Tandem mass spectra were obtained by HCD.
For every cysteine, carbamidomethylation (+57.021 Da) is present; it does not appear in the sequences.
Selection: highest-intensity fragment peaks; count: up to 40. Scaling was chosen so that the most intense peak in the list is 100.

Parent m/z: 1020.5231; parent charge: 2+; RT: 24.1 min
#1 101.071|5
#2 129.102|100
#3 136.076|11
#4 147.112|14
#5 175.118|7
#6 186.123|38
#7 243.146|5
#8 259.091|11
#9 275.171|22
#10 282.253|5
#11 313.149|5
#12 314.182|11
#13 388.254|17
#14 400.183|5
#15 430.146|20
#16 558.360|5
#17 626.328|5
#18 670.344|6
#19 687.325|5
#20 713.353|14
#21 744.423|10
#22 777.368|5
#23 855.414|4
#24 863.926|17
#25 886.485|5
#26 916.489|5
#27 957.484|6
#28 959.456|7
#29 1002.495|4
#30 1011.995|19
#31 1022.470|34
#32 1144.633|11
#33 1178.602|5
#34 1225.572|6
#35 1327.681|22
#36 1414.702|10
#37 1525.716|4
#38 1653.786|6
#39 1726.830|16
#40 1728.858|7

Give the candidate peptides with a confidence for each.
AGGKPSQSPSQEAAGEAVLGAK 0.99

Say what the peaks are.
[(129.10, "y1-H2O"), (186.12, "int GK"), (275.17, "y3"), (1327.68, "y14"), (1012.00, "precursor-NH3++"), (388.25, "y4"), (863.93, "y18++"), (1726.83, "y18"), (713.35, "b8"), (147.11, "y1"), (314.18, "b4"), (1414.70, "y15"), (744.42, "y8"), (1225.57, "b13"), (558.36, "y6"), (886.49, "y10"), (101.07, "a2"), (243.15, "int GGK"), (313.15, "int PSQ"), (400.18, "int PSQS"), (777.37, "b17++"), (626.33, "b7"), (855.41, "y18-NH3++")]

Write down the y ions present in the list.
y1, y3, y4, y6, y8, y10, y14, y15 and y18.